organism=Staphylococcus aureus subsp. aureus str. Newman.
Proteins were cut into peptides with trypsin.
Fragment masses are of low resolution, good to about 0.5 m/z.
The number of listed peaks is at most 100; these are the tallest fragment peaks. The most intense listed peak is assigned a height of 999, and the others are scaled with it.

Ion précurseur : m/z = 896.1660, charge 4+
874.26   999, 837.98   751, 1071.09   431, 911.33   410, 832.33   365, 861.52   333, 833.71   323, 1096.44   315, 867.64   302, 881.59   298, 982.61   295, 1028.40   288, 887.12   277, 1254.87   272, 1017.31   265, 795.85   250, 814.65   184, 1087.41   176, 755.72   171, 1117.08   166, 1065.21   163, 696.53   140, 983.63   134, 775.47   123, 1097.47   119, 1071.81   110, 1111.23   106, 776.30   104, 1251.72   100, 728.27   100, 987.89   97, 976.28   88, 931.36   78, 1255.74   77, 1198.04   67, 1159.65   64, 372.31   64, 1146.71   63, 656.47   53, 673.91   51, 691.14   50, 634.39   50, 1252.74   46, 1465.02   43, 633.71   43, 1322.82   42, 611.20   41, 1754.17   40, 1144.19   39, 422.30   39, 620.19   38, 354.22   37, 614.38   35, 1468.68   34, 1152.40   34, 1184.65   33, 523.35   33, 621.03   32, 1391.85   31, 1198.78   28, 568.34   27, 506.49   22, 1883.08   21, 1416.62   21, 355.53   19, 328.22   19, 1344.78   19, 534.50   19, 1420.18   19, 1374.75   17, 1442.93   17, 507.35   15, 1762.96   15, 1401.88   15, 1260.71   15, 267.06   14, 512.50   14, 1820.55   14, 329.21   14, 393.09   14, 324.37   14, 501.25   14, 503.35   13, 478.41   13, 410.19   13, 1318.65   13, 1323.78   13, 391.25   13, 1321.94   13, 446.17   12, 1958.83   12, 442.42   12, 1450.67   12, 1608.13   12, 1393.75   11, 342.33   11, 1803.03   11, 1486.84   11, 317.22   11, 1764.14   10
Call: AYHENNGEGHRDEVIVPDSAHGTNPASASFAGFK 99%
Modifications: none; Formula: C154H225N47O53; Calculated monoisotopic mass: 3580.6356 Da; Mass error: -0.2 ppm; Bonds covered: 14 of 33; Order not shown by the fragments: A1-H3, E4-R11, P17-D18, S19-A20, G22-N24, P25-A26, S27-A28, S29-F30, A31-K34
Peak assignments: b3-H2O = 354.22 | b3 = 372.31 | y4 = 422.30 | b11++ = 633.71 | y6 = 656.47 | b12++ = 691.14 | y14++ = 696.53 | b13++ = 755.72 | y16++ = 775.47 | b22+++ or b14-H2O++ = 795.85 | y8 = 814.65 | b15++ = 861.52 | b24+++ = 867.64 | y18++ = 881.59 | b16++ = 911.33 | y19++ = 931.36 | b28+++ = 976.28 | y10 = 982.61 | y10 M+1 = 983.63 | y20++ = 987.89 | b18++ = 1017.31 | y31-H2O+++ = 1065.21 | y31+++ = 1071.09 | b20-H2O++ = 1087.41 | b20++ or y11 = 1096.44 | y13 = 1254.87 | y13 M+1 = 1255.74 | y14 = 1391.85